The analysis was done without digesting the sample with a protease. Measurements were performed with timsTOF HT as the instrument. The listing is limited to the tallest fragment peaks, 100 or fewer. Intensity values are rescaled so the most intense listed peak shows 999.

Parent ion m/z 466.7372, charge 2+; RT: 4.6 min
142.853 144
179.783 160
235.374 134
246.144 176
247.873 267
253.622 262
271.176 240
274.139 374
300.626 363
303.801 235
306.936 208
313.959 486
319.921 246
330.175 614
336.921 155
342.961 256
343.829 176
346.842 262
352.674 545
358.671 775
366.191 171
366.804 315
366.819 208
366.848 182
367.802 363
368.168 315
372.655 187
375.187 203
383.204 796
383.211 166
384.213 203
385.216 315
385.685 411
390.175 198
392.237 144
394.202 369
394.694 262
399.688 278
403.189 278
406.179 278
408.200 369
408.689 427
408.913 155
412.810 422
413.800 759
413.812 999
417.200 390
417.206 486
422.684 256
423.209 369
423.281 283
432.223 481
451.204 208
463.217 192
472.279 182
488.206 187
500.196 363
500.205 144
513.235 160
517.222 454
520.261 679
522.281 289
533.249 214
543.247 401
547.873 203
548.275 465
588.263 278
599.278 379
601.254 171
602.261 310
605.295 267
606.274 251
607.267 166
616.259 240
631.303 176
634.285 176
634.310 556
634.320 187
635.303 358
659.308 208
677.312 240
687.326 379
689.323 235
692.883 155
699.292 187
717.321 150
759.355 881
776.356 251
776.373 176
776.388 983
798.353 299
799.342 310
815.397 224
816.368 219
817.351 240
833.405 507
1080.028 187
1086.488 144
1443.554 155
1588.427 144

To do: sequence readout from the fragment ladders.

Precursor neutral mass is 931.460 Da (m/z 466.7372, charge state 2+).

The y-ion series, read from the C-terminus, with a start of 19.018 (water plus a proton):
y2 246.144: +227.126 = tentatively A + R, or L/I + N, or Q + V, order unknown
y3 383.204: +137.060 = H
y4 520.261: +137.057 = H
y5 634.310: +114.049 = N
y7 776.373: +142.063 = maybe A + A
y8 833.405: +57.032 = G
Step from the last y ion to MH+: 99.06 = V

For the b series, read from the N-terminus and start from a proton (1.007):
b? 687.326: +686.319 = residues not identified by this step
b? 815.397: +128.071 = Q
Between the last b ion and the whole peptide (MH+ - H2O): 99.06 = V

So far the sequence reads VG[142.063]NHHQV, with masses in place of the unread parts.

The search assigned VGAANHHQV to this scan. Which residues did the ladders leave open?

AA accounts for the 142.063 gap (calc. 142.074).
The whole peptide comes to 931.462 Da, against 931.460 measured.

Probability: 99%
Interpreted peaks:
| m/z | ion |
|---|---|
| 246.144 | y2 |
| 383.204 | y3 |
| 399.688 | b8-NH3²⁺ |
| 408.200 | b8²⁺ |
| 408.689 | y8-NH3²⁺ |
| 417.206 | y8²⁺ |
| 520.261 | y4 |
| 533.249 | b6-NH3 |
| 634.310 | y5 |
| 687.326 | b7 |
| 759.355 | y7-NH3 |
| 776.373 | y7 |
| 798.353 | b8-NH3 |
| 815.397 | b8 |
| 816.368 | y8-NH3 |
| 833.405 | y8 |